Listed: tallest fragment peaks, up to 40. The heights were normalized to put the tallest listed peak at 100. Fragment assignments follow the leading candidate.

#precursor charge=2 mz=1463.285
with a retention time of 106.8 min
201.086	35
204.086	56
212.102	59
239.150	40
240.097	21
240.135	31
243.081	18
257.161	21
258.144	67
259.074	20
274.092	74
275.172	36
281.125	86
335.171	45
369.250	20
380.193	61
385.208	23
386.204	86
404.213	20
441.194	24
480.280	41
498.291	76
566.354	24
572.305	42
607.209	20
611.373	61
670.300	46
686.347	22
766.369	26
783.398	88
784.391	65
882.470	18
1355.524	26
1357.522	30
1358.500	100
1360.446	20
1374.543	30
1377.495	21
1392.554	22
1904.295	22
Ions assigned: [(201.09, "b2+ +EA"), (498.29, "b5+ +LLA"), (611.37, "b6+ +L"), (480.28, "b5-H2O+")]
Proposed sequence: EALLALLPGLPTPTNQSYTEWLQELK (0.60)

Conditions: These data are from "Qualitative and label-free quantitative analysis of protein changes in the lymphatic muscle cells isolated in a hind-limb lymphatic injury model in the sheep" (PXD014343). Organism(s): Ovis aries. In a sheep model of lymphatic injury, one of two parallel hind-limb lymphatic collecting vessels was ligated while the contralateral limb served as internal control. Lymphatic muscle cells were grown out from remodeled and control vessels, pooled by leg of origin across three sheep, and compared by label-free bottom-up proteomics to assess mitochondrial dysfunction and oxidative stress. Experimental condition: material: primary lymphatic muscle cells (cultured); medium: DMEM high glucose with 10% fetal bovine serum; pooling: cells pooled from three sheep by leg of origin. Enzymatic digestion was performed using trypsin. Analysis was carried out on Q Exactive.